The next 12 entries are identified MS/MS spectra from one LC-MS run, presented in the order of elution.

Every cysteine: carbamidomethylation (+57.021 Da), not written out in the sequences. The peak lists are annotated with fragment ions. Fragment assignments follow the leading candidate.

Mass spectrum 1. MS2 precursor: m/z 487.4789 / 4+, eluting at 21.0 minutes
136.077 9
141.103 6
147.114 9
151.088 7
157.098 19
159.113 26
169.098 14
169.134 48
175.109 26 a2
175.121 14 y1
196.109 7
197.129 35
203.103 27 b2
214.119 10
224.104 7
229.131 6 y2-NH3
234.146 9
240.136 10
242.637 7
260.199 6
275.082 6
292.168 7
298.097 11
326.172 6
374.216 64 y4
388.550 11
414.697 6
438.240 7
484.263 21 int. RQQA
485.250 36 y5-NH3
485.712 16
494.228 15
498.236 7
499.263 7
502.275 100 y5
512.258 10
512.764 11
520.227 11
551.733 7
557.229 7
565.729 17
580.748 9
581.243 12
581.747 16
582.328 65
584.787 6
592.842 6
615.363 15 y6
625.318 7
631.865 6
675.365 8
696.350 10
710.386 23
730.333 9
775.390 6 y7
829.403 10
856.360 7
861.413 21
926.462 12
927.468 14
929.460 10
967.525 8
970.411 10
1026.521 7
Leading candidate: TTPDRQQACNCIQGAAR 0.90
Monoisotopic mass: 1945.8847 Da
Residues whose order the peaks leave open: P3-N10, G14-A16

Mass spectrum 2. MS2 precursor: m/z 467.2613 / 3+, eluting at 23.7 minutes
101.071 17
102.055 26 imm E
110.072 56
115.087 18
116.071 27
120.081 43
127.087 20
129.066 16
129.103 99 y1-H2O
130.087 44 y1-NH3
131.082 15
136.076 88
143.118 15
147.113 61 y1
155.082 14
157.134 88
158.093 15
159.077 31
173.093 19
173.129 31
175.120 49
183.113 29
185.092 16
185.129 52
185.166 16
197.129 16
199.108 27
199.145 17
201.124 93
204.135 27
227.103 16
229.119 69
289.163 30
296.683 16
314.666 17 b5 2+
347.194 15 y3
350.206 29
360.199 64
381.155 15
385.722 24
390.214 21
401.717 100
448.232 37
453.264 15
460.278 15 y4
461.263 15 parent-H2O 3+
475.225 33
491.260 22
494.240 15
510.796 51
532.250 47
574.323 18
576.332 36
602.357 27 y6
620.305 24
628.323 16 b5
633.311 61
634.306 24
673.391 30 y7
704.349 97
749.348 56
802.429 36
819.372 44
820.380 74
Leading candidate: MRKPDVAAAIAEK 0.90
Monoisotopic mass: 1398.7653 Da
Residues whose order the peaks leave open: M1-D5, A11-E12
Likely co-fragmented peptide: LDAGQSWR (2+, m/z 466.73): y1 (175.12), b2 (229.12), y3 (448.23), y5 (633.31), y6 (704.35), y7 (819.37)

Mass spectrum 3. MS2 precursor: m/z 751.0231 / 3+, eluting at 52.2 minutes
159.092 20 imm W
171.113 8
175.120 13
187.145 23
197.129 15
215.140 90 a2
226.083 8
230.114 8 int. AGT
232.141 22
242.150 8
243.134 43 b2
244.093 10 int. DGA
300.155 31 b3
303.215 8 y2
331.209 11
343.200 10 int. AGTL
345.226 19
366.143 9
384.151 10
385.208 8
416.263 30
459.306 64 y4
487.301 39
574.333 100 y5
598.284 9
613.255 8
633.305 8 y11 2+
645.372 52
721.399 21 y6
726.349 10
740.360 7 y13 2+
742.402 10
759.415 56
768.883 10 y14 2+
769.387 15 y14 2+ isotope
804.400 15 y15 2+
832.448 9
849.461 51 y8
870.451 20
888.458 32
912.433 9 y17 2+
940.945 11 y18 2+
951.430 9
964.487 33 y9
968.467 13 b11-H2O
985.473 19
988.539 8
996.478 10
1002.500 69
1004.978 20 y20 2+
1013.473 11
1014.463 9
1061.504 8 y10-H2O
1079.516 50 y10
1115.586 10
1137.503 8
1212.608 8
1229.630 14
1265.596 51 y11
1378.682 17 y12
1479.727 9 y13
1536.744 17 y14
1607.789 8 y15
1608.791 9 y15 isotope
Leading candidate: LEGAGSEAGTLWDDGAFDGVRK 0.99
Monoisotopic mass: 2250.0553 Da
Residues whose order the peaks leave open: L1-E2, S6-E7, G15-A16, G19-V20, R21-K22

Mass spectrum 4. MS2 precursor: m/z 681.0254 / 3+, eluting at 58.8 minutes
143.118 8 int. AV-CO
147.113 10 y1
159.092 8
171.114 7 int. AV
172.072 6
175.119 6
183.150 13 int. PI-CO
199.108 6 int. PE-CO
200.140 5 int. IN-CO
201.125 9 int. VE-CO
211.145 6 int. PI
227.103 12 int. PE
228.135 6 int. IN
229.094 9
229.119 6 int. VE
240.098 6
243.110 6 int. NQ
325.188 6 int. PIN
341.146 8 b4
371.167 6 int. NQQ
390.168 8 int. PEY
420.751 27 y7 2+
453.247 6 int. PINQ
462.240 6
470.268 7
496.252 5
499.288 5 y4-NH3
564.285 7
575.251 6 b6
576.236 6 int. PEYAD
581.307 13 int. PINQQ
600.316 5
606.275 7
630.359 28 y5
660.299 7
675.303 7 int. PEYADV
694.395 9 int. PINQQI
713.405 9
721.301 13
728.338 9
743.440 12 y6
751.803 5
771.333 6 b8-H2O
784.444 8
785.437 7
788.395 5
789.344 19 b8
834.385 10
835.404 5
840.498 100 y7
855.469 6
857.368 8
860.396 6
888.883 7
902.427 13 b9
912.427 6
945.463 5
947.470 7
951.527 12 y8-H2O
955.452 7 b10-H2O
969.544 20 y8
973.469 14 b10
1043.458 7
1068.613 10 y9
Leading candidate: GGPEYADVLAVEPINQQIK 0.99
Monoisotopic mass: 2040.0528 Da
Residues whose order the peaks leave open: G1-E4, Y5-A6, D7-V8, N15-I18

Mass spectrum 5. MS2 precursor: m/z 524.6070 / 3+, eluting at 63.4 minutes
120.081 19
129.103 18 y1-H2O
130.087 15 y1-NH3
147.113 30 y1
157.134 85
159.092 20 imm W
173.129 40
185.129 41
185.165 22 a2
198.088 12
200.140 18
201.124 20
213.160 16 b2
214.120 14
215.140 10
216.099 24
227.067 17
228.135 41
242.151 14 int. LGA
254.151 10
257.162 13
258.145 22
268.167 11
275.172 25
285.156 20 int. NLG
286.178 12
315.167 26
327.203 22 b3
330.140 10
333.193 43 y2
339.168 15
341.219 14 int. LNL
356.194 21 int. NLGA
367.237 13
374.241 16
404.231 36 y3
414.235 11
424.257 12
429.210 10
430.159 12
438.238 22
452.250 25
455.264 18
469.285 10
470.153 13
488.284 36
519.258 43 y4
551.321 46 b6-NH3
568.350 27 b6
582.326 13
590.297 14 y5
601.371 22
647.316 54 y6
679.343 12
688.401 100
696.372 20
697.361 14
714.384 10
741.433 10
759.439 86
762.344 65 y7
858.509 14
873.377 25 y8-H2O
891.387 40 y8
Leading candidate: VLNLGAIEDGADAWK 0.99
Monoisotopic mass: 1570.7991 Da
Residues whose order the peaks leave open: V1-L2, L4-A6
Likely co-fragmented peptide: ALTVNTNVASLNVQK (3+, m/z 524.63): b2 (185.13), y2 (275.17), b3 (286.18), y3 (374.24), y4 (488.28), y5 (601.37), y6 (688.40), b7 (714.38), y7 (759.44), y8 (858.51)

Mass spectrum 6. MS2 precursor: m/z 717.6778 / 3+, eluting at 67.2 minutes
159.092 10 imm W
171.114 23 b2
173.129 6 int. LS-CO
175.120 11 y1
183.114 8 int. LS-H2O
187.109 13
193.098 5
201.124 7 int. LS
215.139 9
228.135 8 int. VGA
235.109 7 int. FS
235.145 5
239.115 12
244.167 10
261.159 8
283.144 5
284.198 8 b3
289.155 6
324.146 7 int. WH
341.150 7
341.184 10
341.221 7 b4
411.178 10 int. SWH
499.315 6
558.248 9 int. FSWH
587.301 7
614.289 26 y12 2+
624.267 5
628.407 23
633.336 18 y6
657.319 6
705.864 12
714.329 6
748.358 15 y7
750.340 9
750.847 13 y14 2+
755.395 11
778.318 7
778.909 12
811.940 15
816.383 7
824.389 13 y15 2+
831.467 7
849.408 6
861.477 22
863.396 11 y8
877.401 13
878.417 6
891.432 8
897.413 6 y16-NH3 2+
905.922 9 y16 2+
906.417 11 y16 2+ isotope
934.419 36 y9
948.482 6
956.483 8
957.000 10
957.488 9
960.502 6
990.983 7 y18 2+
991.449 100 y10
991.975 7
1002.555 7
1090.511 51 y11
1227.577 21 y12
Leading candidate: GLLGYFSWHVGADDNSGLSR 0.99
Monoisotopic mass: 2150.0181 Da
Residues whose order the peaks leave open: G1-L2, S7-W8, N15-S19

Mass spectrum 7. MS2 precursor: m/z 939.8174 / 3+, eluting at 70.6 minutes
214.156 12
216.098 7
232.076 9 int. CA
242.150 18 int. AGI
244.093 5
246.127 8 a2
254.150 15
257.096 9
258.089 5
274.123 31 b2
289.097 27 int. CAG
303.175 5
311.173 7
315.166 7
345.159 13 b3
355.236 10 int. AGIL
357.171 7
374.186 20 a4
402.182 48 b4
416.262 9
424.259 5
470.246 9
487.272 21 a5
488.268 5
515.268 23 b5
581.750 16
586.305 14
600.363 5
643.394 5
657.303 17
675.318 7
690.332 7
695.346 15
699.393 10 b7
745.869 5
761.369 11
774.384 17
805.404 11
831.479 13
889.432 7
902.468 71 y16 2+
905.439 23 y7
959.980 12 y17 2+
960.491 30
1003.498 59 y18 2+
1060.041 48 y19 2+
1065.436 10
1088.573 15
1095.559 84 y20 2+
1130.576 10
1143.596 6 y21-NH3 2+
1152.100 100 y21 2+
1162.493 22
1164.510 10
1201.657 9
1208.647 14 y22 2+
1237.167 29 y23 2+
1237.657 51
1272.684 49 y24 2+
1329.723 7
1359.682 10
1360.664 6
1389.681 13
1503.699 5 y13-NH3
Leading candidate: ICAGILAISDGLLTTGRAEPCCSIIR 0.90
Monoisotopic mass: 2816.4347 Da
Residues whose order the peaks leave open: I1-C2, G11-E19, P20-R26

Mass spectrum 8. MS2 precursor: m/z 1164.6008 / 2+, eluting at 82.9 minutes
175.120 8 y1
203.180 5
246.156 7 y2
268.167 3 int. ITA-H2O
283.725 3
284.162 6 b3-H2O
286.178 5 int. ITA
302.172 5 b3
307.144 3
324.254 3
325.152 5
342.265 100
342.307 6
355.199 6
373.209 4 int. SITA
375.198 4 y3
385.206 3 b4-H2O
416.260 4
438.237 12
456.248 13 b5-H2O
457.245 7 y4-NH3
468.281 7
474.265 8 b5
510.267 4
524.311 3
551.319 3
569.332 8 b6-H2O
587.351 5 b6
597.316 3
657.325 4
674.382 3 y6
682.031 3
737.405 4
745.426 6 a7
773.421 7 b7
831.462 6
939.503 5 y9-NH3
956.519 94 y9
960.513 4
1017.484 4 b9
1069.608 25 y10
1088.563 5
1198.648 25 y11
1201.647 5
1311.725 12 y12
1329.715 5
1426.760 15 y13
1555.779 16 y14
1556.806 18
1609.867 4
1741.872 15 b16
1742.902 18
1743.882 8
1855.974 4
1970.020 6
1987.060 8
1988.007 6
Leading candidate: TSITALWEDIEIPANSIVEAR 0.90
Monoisotopic mass: 2327.2009 Da
Residues whose order the peaks leave open: T1-I3, T4-A5, P13-N15, I17-V18

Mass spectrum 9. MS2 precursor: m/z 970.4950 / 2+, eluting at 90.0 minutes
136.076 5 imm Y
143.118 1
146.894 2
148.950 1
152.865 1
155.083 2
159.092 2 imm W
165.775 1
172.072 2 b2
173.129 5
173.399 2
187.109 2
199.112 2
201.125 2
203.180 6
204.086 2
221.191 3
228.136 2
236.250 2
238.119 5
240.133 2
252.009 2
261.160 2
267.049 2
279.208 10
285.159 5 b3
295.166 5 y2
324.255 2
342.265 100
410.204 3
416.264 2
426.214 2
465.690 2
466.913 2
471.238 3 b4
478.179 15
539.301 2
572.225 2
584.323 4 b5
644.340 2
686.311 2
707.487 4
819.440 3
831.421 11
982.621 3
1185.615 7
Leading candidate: GNLWLPSTGVTFSDGLYI 0.90
Monoisotopic mass: 1938.9727 Da
Residues whose order the peaks leave open: G1-N2, P6-L16, Y17-I18

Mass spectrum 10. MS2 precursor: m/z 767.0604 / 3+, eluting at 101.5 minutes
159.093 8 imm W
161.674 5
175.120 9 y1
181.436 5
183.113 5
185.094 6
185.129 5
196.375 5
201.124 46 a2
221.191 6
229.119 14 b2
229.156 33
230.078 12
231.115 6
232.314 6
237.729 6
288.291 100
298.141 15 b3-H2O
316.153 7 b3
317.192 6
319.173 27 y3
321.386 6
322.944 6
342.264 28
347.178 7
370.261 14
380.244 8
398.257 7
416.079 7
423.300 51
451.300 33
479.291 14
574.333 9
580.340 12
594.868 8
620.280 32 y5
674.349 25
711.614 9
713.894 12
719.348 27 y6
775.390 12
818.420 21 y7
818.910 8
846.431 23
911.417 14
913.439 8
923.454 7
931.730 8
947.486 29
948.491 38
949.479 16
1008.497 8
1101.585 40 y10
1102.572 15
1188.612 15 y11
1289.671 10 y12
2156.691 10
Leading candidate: DISLSYALFTSPSVVVWDGSR 0.99
Monoisotopic mass: 2298.1532 Da
Residues whose order the peaks leave open: D1-I2, L4-F9, P12-V14, W17-D18, G19-S20

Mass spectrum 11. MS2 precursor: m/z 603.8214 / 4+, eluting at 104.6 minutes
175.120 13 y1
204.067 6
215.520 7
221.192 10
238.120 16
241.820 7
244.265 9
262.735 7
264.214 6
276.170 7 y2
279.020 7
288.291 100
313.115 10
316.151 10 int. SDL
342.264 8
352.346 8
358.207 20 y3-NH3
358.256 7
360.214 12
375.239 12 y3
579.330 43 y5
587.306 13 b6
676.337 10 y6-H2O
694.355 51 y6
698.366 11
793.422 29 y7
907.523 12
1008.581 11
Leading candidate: ASSDLLLVQSDLYTLVDGFVTR 0.90
Monoisotopic mass: 2411.2584 Da
Residues whose order the peaks leave open: A1-L6, L7-L15, G18-F19

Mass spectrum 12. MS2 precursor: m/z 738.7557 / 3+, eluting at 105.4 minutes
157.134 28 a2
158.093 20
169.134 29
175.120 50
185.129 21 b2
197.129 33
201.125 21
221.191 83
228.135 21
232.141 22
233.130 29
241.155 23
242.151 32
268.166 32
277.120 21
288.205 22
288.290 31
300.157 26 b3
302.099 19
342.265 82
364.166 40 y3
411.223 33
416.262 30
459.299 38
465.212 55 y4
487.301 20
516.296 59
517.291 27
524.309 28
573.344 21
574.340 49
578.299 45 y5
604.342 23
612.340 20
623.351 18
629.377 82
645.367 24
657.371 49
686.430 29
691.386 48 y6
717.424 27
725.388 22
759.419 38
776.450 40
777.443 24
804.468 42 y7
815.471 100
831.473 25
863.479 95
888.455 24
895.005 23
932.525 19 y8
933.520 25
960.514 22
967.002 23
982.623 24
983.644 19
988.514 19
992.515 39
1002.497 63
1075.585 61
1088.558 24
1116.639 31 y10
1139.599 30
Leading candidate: ALDLNLYVPVALQLLLTCGK 0.90
Monoisotopic mass: 2213.2494 Da
Residues whose order the peaks leave open: A1-L2, L4-V10, A11-L12, C18-K20

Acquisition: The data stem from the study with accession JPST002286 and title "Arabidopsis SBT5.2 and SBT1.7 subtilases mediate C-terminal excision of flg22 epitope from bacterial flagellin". Sample conditions: organism: Arabidopsis thaliana; strain: Columbia; material: submerged culture medium; genotype: wild type; medium: B5 liquid medium with 1% sucrose; extract: Lys-C/trypsin digest. Enzyme used for proteolysis: trypsin. Mass spectrometer: Q Exactive. Fragmentation method: HCD.